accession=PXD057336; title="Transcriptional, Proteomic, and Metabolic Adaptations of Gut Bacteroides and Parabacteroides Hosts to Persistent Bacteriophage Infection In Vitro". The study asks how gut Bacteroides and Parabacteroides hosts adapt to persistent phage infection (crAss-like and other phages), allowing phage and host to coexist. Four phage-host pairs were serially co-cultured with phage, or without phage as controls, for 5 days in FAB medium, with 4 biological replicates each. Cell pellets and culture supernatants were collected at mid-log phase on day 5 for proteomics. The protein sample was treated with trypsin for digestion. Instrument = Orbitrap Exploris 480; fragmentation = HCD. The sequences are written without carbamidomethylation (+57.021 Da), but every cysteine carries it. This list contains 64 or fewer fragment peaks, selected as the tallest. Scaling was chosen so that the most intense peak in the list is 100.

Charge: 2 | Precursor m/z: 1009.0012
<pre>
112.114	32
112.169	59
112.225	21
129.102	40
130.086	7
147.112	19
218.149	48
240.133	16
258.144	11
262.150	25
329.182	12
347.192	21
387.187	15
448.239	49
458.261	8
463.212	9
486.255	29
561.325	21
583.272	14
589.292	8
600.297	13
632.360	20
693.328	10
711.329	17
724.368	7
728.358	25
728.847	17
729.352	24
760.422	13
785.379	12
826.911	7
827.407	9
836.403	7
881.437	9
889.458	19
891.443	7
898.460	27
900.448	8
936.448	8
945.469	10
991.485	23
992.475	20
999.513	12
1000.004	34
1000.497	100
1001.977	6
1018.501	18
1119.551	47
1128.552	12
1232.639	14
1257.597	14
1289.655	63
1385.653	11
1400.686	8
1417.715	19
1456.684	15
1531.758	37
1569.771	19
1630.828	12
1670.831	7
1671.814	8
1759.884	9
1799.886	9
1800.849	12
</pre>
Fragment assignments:
- 129.102: y1-H2O
- 130.086: y1-NH3
- 147.112: y1
- 218.149: y2
- 240.133: b2-H2O
- 258.144: b2
- 329.182: y3-H2O
- 347.192: y3
- 387.187: b3
- 448.239: y4
- 458.261: a4
- 486.255: b4
- 561.325: y5
- 583.272: b5-NH3
- 600.297: b5
- 632.360: y6
- 693.328: b12^2+
- 711.329: b6-NH3
- 728.358: b6
- 728.847: b13^2+
- 729.352: b13^2+ iso1
- 760.422: y7
- 785.379: b7
- 826.911: b15-H2O^2+
- 827.407: b15-NH3^2+
- 881.437: b8-NH3
- 889.458: y8
- 898.460: b8
- 936.448: y17-NH3^2+
- 999.513: b9
- 1000.004: precursor-H2O^2+
- 1000.497: precursor-NH3^2+
- 1018.501: y9
- 1119.551: y10
- 1128.552: b10
- 1232.639: y11
- 1257.597: b11
- 1289.655: y12
- 1385.653: b12
- 1400.686: y13-NH3
- 1417.715: y13
- 1456.684: b13
- 1531.758: y14
- 1569.771: b14
- 1630.828: y15
- 1670.831: b15
- 1759.884: y16
ID: KEEVNQGLTEEQALTEAK [highly likely, 90%]
Formula: C84H141N23O34
Theoretical neutral mass: 2016.0011 Da
Share of listed intensity explained: 78%
Bonds covered: 16 of 17
Precursor neutral mass: 2015.988 Da